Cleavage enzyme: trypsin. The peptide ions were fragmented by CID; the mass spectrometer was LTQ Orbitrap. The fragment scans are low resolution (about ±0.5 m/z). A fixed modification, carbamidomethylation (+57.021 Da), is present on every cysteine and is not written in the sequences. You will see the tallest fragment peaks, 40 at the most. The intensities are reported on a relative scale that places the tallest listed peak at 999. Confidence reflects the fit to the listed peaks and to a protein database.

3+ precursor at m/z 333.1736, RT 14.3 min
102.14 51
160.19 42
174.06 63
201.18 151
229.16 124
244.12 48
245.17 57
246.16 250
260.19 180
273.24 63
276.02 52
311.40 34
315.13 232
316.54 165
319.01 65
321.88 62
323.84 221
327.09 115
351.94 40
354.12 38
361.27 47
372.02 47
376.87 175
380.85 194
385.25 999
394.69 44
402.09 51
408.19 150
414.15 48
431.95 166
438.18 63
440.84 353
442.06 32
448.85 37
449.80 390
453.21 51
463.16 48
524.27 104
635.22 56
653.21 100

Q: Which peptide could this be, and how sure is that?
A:
* VESHLADAR | confident

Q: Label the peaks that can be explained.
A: 201.18: a2, 229.16: b2, 246.16: y2, 273.24: y5++, 361.27: y3, 376.87: b7++, 385.25: y7++, 440.84: y8-H2O++, 449.80: y8++, 453.21: b4

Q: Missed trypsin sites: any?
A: No, none.

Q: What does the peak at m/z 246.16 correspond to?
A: It is y2 at m/z 246.16: the last 2 residues (AR), charge 1+.

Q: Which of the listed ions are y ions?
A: y2, y3, y5, y7 and y8.

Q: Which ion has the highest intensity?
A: m/z 385.25 is assigned as y7++, that is, the last 7 residues (SHLADAR), charge 2+.